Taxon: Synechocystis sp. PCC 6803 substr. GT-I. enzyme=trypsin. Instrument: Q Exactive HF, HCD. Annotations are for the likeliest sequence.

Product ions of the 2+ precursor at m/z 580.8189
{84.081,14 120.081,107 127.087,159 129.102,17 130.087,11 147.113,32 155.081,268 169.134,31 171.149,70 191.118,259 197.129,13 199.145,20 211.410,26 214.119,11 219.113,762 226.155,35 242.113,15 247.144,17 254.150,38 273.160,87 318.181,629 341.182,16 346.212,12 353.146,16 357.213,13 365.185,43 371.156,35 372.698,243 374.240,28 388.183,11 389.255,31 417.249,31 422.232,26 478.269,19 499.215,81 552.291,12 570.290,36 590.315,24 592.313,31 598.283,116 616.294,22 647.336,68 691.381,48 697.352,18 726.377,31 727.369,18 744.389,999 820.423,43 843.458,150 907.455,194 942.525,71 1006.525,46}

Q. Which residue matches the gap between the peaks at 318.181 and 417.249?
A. The observed gap, 99.068, agrees with the residue mass of valine (V), 99.068.

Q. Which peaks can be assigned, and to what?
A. K-NH3 immonium at 84.081, F immonium at 120.081, y1-H2O+ at 129.102, y1-NH3+ at 130.087, y1+ at 147.113, int(VP-CO) at 169.134, int(VV-CO) at 171.149, a2+ at 191.118, int(VP) at 197.129, int(VV) at 199.145, b2+ at 219.113, int(PGS) at 242.113, int(FV) at 247.144, b3+ at 318.181, int(FVV) at 346.212, y3-NH3+ at 357.213, int(PGSE) at 371.156, y7++ at 372.698, y3+ at 374.240, a4+ at 389.255, b4+ at 417.249, y8++ at 422.232, int(PGSEQ) at 499.215, y5+ at 590.315, int(PGSEQV) at 598.283, y6+ at 647.336, y7-H2O+ at 726.377, y7-NH3+ at 727.369, y7+ at 744.389, y8+ at 843.458, y9+ at 942.525

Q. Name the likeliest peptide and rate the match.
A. AFVVPGSEQVK
Probability correct: 0.99
Further peaks fit a co-eluting peptide: GPVSEVNLSMK, charge 2, m/z 580.80; its peaks: b2+ at 155.081, b3+ at 254.150, b4+ at 341.182, y3+ at 365.185, y4+ at 478.269, y5+ at 592.313, y6+ at 691.381, y7+ at 820.423, y8+ at 907.455, y9+ at 1006.525